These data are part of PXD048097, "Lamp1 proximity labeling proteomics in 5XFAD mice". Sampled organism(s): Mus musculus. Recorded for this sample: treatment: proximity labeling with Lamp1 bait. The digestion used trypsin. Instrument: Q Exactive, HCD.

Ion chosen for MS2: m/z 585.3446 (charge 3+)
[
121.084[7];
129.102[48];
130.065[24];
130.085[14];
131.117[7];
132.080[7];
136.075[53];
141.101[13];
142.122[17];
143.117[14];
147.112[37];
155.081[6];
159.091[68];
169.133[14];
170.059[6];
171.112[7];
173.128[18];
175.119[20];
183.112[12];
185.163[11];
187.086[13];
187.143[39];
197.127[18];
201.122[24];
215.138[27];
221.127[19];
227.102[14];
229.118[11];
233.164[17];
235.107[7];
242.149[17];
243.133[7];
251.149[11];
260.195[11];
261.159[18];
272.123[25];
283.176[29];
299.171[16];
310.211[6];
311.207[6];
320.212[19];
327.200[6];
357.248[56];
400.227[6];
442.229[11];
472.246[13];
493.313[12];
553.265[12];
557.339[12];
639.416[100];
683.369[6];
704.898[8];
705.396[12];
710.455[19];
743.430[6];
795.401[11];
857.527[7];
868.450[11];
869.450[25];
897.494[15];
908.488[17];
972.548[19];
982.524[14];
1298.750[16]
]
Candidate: LTIQGLK(fo)DFAPGKPLK
Estimated confidence: moderate, 80%
Also possible: none
Precursor neutral mass: 1753.012 Da
Fragment matches: {"y6": 639.416, "y3": 357.248, "y1-H2O": 129.102, "a2": 187.143, "y1": 147.112, "internal-PGK": 283.176, "b2": 215.138, "y9": 972.548, "y7": 710.455, "y6++": 320.212, "b2-H2O": 197.127, "internal-IQG": 299.171, "y12": 1298.750, "b8": 897.494, "y1-NH3": 130.085, "y13-NH3++": 705.396, "internal-PGKPL": 493.313, "internal-GLK(fo)D": 442.229, "y2": 260.195, "y13-H2O++": 704.898, "y8": 857.527, "b3-H2O": 310.211, "internal-GLK(fo)": 327.200}